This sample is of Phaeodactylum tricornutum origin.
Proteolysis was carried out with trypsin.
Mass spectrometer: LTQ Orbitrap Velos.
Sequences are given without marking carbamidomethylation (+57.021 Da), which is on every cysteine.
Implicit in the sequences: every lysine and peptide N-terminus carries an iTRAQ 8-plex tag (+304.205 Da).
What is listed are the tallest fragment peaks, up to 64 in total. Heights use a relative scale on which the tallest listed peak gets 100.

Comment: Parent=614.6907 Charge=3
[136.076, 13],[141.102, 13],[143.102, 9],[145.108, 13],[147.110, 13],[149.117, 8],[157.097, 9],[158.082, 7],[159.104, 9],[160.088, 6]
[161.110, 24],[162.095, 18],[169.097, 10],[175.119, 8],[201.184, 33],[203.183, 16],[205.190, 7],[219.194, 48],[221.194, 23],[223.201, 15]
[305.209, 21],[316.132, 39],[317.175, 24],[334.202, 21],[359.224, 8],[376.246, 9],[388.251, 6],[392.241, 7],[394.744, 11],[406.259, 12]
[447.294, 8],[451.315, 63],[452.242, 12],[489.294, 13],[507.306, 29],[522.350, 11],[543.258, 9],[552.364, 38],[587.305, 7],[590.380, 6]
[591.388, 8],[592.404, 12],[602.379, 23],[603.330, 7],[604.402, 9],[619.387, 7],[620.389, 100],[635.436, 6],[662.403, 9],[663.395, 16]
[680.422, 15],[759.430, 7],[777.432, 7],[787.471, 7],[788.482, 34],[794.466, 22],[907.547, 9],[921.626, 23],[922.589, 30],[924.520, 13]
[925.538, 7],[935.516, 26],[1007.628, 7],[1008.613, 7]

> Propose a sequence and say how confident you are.
TTIPAM[+15.9949]LNQTK 0.99

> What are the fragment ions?
451.315,y1
552.364,y2
680.422,y3
794.466,y4
907.547,y5
406.259,b1
507.306,b2
620.389,b3
788.482,b5
935.516,b6
663.395,y3-NH3
777.432,y4-NH3
603.330,y8-NH3++
489.294,b2-H2O
602.379,b3-H2O
141.102,internal PA-CO
169.097,internal PA
316.132,internal PAM[+15.9949]
543.258,internal PAM[+15.9949]LN
305.209,whole tag

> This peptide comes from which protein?
HTH La-type RNA-binding domain-containing protein (PTTT1_LOCUS23509, A0A8J9TMA5), residues 53 to 63.

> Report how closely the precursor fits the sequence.
By calculation the m/z is 614.6920, which means an error of -2.1 ppm.